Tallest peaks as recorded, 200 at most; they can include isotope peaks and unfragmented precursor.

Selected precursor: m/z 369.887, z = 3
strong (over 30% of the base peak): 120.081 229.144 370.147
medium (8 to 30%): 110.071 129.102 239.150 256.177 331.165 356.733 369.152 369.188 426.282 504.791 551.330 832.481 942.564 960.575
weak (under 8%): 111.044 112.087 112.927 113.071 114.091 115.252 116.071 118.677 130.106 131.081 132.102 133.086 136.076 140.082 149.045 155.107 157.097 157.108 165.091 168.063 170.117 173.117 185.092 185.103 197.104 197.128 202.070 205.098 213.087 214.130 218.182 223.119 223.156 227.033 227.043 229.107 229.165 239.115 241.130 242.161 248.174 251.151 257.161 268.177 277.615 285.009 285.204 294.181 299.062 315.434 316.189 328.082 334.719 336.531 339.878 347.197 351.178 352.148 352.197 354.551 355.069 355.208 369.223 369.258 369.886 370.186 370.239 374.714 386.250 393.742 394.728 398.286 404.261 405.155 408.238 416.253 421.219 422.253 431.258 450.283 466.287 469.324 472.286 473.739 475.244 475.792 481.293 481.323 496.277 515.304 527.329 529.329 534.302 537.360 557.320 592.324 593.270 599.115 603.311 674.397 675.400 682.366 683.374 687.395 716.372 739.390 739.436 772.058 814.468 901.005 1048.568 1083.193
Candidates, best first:
1. VRIGMTRKF [very high]
Chemical formula: C49H86N16O11S
Calculated monoisotopic mass: 1106.6383 Da
Share of listed intensity explained: 30%
Bonds covered: 8 of 8
Source protein: Nucleolin (NCL, P19338)
Location: 341-349
Organism: Homo sapiens
Residues the ladder does not order: none
Peak labels:
* 120.081 = b2-NH3^2+
* 426.282 = b4
* 239.150 = b2-NH3
* 551.330 = y4
* 256.177 = b2
* 504.791 = y8^2+
* 942.564 = b8
* 814.468 = b7
* 534.302 = y4-NH3
* 386.250 = internal TRK
* 739.390 = y6
* 557.320 = b5
* 398.286 = a4
* 112.087 = imm. R-NH3
* 682.366 = y5
* 294.181 = y2
* 450.283 = y3
* 529.329 = a5
* 496.277 = y8-NH3^2+
* 369.886 = precursor^3+
* 683.374 = y5 M+1

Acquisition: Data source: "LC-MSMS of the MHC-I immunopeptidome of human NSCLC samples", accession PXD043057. Taxonomy: Homo sapiens. The sample: material: lung tumor tissue; clinical group: non-small cell lung carcinoma; extract: MHC class I immunoprecipitation (W6/32), eluted peptides. Prep note: protease digestion skipped. Recorded on orbitrap.